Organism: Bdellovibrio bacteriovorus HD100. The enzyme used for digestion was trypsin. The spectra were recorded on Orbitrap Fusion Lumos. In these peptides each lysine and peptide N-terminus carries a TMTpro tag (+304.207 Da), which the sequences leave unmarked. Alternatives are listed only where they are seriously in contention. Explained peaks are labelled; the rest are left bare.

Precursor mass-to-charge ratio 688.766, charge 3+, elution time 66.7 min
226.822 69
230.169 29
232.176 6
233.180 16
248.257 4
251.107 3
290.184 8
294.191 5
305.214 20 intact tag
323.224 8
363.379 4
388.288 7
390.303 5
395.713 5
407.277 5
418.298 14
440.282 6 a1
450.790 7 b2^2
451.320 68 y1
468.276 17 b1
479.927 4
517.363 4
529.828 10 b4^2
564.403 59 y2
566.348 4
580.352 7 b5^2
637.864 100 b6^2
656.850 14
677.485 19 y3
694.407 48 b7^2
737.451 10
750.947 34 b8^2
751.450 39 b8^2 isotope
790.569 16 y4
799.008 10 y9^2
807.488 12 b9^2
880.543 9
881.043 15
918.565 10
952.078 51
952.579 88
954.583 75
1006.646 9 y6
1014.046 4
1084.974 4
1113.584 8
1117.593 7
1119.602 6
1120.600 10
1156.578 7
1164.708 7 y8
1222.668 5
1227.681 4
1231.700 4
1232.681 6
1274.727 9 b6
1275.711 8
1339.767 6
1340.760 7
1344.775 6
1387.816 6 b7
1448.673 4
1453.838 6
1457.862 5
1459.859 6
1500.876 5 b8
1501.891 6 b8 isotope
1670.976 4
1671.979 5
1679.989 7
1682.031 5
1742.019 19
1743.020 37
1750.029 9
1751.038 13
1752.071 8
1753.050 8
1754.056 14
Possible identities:
  YKGTTDLIIK (0.99)
Mods: only the fixed ones; Molecular formula: C77[13C]21H165N15[15N]6O25; Theoretical neutral mass: 2063.2812 Da; Bonds covered: 8 of 9; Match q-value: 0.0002; Source protein: Uncharacterized protein (Bd2363, Q6MKM5); Position in protein: 134-143; Observed mass: 2063.276 Da; Order not fixed by the main ion series: G3-T4